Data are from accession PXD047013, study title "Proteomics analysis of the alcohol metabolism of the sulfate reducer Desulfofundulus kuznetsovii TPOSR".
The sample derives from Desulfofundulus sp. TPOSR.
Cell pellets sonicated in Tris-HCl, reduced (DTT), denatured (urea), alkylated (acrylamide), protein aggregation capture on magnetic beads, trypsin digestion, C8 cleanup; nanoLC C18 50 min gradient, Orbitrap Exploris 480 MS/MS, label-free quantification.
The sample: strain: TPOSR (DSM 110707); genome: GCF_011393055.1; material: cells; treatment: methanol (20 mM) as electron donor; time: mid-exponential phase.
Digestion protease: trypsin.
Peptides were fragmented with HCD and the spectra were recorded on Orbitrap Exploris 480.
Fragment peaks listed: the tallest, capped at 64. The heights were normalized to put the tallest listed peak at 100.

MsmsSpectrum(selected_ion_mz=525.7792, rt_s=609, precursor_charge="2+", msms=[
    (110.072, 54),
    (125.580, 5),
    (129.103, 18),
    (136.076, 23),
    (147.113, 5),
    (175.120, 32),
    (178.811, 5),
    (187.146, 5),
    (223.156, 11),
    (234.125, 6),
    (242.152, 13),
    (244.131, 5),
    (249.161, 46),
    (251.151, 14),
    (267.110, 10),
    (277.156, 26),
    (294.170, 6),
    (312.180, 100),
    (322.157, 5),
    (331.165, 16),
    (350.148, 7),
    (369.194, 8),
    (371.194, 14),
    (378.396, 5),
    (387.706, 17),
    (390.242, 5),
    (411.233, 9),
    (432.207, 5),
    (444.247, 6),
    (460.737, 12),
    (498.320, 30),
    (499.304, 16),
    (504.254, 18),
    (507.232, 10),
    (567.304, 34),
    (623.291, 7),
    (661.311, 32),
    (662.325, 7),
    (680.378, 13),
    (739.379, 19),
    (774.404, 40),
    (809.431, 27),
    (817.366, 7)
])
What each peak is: y(1) +R at 175.120, y(2) +H at 312.180, y(5) +HPD at 661.311, y(5)++ at 331.165, y(6) +L at 774.404, y(6)++ at 387.706, y(7)++ +I at 444.247, b(2) +YI at 277.156, b(3) +L at 390.242, b(6) +HPD at 739.379, y(2)-H2O at 294.170, y(4)-NH3 at 507.232, y(5)-H2O++ at 322.157, a(2) at 249.161, LH-CO internal at 223.156, LH internal at 251.151, HPD internal at 350.148, Imm-H at 110.072, Imm-Y at 136.076
Call: YILHPDHR (very high)
Theoretical neutral mass: 1049.5407 Da; Cleavages seen: 5 of 7; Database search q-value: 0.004; Measured neutral mass: 1049.544 Da; Cleavage: one end was not made by the enzyme